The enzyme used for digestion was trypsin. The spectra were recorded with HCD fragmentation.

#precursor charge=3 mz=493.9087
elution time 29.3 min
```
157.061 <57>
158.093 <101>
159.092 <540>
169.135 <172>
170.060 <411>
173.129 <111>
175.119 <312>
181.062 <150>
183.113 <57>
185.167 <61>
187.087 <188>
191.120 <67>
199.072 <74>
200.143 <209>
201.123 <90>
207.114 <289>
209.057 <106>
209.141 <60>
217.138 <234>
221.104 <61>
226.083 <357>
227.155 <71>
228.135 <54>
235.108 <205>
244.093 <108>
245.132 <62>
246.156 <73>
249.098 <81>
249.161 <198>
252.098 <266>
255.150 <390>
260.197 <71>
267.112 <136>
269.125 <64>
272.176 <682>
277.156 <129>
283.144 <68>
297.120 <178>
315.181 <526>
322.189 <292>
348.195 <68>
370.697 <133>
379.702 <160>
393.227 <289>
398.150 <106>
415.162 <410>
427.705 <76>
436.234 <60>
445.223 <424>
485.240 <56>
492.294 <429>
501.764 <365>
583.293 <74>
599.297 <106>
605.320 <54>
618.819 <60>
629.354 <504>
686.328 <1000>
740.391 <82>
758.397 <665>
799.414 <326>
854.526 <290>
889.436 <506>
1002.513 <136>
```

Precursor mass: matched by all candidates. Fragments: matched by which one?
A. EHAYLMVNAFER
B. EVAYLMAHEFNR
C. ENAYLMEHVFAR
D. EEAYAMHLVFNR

Candidate C. How many b and y ions does each candidate match? 2 for A, 3 for B, 15 for C and 3 for D.

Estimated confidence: firm, 99%
Assignments:
158.093,y1-NH3
175.119,y1
226.083,b2-H2O
244.093,b2
246.156,y2
297.120,b3-H2O
315.181,y5^2
348.195,internal-AYL
370.697,y6-H2O^2
379.702,y6^2
393.227,y3
398.150,internal-MEH
445.223,y7^2
492.294,y4
501.764,y8^2
583.293,y9^2
618.819,y10^2
629.354,y5
740.391,y6-H2O
758.397,y6
889.436,y7
1002.513,y8
Probable co-eluting peptide: WISYNFR (2+), giving y2 322.189, y3 436.234, y4 599.297, y5 686.328, y6 799.414